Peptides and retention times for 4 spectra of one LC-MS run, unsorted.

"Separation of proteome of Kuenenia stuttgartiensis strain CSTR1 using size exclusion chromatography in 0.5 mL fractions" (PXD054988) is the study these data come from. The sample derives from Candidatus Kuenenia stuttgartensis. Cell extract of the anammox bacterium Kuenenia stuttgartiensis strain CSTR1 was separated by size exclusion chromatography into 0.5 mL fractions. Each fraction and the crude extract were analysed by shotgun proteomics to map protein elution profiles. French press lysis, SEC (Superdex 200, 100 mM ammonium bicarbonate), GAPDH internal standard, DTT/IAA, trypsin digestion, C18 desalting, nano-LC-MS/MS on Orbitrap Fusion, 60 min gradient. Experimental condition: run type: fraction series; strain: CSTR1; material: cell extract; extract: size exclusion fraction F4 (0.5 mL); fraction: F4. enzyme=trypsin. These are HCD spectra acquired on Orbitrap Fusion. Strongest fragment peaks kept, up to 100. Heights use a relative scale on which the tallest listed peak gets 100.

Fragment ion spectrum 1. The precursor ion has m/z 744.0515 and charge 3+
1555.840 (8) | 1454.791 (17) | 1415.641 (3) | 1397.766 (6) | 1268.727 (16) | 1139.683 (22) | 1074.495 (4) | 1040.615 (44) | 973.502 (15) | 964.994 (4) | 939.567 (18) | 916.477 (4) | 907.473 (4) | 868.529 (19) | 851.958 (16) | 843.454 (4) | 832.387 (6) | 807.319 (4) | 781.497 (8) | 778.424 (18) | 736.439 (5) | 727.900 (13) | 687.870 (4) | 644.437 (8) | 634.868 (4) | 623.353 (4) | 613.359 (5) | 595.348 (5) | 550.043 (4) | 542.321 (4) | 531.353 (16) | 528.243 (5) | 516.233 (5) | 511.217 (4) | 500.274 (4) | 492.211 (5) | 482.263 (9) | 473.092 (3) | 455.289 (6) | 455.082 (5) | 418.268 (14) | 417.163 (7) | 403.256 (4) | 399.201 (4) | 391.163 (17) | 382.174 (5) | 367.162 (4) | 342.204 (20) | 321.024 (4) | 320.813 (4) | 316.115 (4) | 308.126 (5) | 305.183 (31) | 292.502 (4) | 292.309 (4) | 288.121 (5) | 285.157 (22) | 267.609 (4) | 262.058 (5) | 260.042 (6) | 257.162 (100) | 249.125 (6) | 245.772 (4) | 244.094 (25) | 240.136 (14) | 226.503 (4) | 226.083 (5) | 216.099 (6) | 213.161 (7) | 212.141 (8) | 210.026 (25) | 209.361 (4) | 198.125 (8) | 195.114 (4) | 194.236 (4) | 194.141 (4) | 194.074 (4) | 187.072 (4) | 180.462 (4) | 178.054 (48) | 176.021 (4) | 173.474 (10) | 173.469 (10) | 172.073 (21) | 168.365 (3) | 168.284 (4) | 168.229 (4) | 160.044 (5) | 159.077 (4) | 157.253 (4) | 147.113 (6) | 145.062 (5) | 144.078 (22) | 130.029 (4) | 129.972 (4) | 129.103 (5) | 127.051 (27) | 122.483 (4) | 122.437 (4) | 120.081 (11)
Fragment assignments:
- 147.11: y1
- 305.18: y3
- 418.27: y4
- 531.35: y5
- 644.44: y6
- 781.50: y7
- 868.53: y8
- 939.57: y9
- 1040.62: y10
- 1139.68: y11
- 1268.73: y12
- 634.87: y12++
- 1397.77: y13
- 1454.79: y14
- 727.90: y14++
- 1555.84: y15
- 778.42: y15++
- 851.96: y16++
- 916.48: y17++
- 973.50: y18++
- 172.07: b1
- 285.16: b2
- 399.20: b3
- 528.24: b4
- 129.10: y1-H2O
- 907.47: y17-H2O++
- 964.99: y18-NH3++
- 382.17: b3-NH3
- 511.22: b4-NH3
- 144.08: a1
- 257.16: a2
- 159.08: int. TG
- 187.07: int. GE
- 216.10: int. NE-CO
- 226.08: int. NE-H2O
- 244.09: int. NE
- 249.13: int. FT
- 288.12: int. TGE
- 316.12: int. GEE
- 391.16: int. NEF
- 417.16: int. TGEE
- 492.21: int. NEFT
- 120.08: immonium F
Candidates:
#1 [Carbamidomethyl]-NINEFTGEEVTASHILIGTK: high
Retention time: 28.5 min

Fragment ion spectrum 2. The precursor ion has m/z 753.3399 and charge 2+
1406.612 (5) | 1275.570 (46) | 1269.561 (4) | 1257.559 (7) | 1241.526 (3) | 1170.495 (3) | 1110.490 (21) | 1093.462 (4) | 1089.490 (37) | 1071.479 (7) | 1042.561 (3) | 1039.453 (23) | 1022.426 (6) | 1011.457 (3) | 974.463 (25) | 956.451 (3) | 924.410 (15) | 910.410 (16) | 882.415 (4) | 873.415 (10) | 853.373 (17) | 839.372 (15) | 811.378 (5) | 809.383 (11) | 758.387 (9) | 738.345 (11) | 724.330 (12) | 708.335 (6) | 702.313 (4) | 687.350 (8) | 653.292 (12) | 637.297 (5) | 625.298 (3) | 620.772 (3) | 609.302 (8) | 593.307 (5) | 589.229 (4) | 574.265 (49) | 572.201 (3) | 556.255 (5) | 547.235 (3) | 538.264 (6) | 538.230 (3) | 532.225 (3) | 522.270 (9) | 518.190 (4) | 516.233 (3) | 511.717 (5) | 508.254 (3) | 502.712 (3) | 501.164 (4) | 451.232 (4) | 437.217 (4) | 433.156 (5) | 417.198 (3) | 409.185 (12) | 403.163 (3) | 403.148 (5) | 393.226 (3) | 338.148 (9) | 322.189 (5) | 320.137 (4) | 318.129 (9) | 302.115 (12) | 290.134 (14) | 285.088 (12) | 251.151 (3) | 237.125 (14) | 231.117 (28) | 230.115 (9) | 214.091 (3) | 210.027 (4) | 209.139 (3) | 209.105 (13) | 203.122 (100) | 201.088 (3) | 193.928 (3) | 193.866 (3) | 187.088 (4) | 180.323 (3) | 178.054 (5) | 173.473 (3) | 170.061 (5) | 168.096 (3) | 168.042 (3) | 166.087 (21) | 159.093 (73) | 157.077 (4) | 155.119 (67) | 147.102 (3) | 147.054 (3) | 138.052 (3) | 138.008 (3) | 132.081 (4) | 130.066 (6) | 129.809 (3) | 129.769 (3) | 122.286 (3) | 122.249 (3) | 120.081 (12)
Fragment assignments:
- 166.09: y1
- 237.13: y2
- 574.27: y5
- 687.35: y6
- 758.39: y7
- 873.42: y8
- 974.46: y9
- 1089.49: y10
- 1275.57: y11
- 1406.61: y12
- 231.12: b2
- 417.20: b3
- 532.23: b4
- 1269.56: b11
- 556.26: y5-H2O
- 956.45: y9-H2O
- 1071.48: y10-H2O
- 1257.56: y11-H2O
- 203.12: a2
- 201.09: int. AE
- 209.11: int. HA
- 251.15: int. IH
- 290.13: int. MW-CO
- 302.12: int. WD
- 318.13: int. MW
- 320.14: int. HAE-H2O
- 322.19: int. AIH
- 338.15: int. HAE
- 393.23: int. AIHA
- 403.15: int. DTDA
- 403.16: int. WDT
- 409.19: int. HAEA
- 433.16: int. MWD
- 437.22: int. DAIH
- 451.23: int. IHAE
- 518.19: int. WDTD
- 120.08: immonium F
- 159.09: immonium W
Candidates:
#1 VMWDTDAIHAEAF: very high
Retention time: 29.6 min

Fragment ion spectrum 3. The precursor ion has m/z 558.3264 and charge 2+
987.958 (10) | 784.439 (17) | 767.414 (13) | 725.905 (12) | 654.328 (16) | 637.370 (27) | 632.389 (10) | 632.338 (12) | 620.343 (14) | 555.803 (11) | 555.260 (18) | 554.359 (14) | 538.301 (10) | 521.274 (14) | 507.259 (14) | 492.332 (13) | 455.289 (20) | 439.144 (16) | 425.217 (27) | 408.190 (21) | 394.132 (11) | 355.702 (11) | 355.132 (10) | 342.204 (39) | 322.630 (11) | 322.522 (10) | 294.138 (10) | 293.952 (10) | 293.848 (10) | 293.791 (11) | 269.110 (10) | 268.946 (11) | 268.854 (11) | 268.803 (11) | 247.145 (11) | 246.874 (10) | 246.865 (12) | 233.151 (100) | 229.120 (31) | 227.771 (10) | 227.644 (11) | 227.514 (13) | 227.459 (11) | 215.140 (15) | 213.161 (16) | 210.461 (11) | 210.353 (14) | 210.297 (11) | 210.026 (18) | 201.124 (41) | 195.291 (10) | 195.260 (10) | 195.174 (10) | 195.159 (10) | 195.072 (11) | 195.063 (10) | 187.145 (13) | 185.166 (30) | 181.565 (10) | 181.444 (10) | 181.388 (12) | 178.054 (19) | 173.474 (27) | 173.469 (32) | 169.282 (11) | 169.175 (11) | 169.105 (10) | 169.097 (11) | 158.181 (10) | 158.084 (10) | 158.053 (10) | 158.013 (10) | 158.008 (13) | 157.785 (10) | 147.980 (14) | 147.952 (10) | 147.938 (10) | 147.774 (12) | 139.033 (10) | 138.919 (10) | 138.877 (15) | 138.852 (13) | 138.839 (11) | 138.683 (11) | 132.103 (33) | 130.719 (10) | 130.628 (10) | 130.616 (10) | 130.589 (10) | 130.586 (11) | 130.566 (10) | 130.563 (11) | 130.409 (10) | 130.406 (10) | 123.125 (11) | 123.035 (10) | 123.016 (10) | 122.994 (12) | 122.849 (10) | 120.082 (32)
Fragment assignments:
- 132.10: y1
- 233.15: y2
- 213.16: b2
- 538.30: b6
- 637.37: b7
- 784.44: b8
- 215.14: y2-H2O
- 521.27: b6-NH3
- 620.34: b7-NH3
- 767.41: b8-NH3
- 185.17: a2
- 120.08: immonium F
Candidates:
#1 IVGPGNVFVTL: very high
Retention time: 34.1 min

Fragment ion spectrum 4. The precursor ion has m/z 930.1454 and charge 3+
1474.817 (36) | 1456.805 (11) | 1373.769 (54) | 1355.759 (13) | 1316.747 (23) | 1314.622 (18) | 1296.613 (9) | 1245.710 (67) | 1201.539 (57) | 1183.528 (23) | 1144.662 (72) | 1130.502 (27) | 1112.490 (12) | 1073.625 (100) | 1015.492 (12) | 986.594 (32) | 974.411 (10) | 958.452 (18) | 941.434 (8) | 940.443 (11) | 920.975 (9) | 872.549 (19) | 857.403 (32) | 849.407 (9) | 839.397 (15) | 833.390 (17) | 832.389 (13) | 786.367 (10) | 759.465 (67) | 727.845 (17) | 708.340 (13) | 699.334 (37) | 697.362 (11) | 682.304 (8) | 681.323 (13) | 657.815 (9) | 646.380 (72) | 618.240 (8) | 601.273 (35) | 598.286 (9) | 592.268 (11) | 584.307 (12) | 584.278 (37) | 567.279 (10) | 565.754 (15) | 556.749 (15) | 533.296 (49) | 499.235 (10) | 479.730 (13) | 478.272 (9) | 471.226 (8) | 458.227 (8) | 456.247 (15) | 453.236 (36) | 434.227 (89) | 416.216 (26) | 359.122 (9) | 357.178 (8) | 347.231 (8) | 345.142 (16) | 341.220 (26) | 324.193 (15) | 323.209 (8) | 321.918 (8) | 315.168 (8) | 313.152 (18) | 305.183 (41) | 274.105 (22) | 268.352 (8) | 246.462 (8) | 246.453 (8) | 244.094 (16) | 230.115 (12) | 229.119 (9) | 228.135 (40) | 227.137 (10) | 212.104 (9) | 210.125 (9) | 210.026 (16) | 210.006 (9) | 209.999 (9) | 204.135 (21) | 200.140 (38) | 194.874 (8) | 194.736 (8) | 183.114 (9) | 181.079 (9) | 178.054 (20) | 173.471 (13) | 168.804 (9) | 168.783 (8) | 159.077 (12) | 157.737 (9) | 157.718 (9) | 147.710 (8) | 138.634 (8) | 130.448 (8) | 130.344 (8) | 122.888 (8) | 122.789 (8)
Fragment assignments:
- 204.14: y2
- 305.18: y3
- 434.23: y4
- 533.30: y5
- 646.38: y6
- 759.47: y7
- 872.55: y8
- 986.59: y9
- 1073.63: y10
- 1144.66: y11
- 1245.71: y12
- 1316.75: y13
- 1373.77: y14
- 1474.82: y15
- 228.14: b2
- 341.22: b3
- 456.25: b4
- 584.31: b5
- 699.33: b6
- 786.37: b7
- 857.40: b8
- 958.45: b9
- 1130.50: b11
- 1201.54: b12
- 1314.62: b13
- 416.22: y4-H2O
- 1355.76: y14-H2O
- 1456.81: y15-H2O
- 210.13: b2-H2O
- 323.21: b3-H2O
- 324.19: b3-NH3
- 567.28: b5-NH3
- 681.32: b6-H2O
- 682.30: b6-NH3
- 839.40: b8-H2O
- 940.44: b9-H2O
- 941.43: b9-NH3
- 1112.49: b11-H2O
- 1183.53: b12-H2O
- 1296.61: b13-H2O
- 200.14: a2
- 159.08: int. SA
- 212.10: int. ATG-H2O
- 229.12: int. ID
- 230.12: int. ATG
- 244.09: int. DQ
- 274.11: int. DSA
- 315.17: int. SNI
- 345.14: int. ATGD
- 357.18: int. IDQ
- 359.12: int. DQD
Candidates:
#1 QVIDQDSATGDALTGATASNIILVETGK: very high
Retention time: 30.1 min